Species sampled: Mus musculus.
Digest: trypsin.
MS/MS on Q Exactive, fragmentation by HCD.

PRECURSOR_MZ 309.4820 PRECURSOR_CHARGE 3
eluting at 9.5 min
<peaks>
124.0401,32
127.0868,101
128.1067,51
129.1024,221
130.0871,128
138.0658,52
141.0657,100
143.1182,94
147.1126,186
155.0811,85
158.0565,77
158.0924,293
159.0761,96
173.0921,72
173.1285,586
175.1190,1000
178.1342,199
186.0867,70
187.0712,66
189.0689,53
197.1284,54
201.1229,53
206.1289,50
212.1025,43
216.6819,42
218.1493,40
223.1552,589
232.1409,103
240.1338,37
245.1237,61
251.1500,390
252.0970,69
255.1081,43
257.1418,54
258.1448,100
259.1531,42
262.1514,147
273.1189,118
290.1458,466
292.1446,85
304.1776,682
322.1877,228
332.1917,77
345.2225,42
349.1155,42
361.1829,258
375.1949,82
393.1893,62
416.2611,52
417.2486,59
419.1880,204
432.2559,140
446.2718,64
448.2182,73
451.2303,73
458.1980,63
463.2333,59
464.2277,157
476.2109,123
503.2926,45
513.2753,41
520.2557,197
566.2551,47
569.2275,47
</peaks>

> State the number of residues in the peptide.
Number of residues: 8.

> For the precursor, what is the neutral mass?
(m/z − 1.00728) × 3 = 925.424 Da.

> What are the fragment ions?
175.1190 = y1; 290.1458 = y2; 361.1829 = y3; 476.2109 = y4; 251.1500 = b2; 322.1877 = b3; 451.2303 = b4; 566.2551 = b5; 158.0924 = y1-NH3; 273.1189 = y2-NH3; 458.1980 = y4-H2O; 304.1776 = b3-H2O; 223.1552 = a2; 159.0761 = internal DA-CO; 187.0712 = internal DA

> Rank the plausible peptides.
HIAEDADR (99%)

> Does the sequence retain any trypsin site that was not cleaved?
None were missed.

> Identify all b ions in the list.
b2, b3, b4 and b5.

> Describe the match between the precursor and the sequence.
theoretical_mz=309.4824; error=-1.3 ppm.

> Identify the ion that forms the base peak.
The m/z 175.1190 peak is y1, meaning the last residue (R), charge 1+.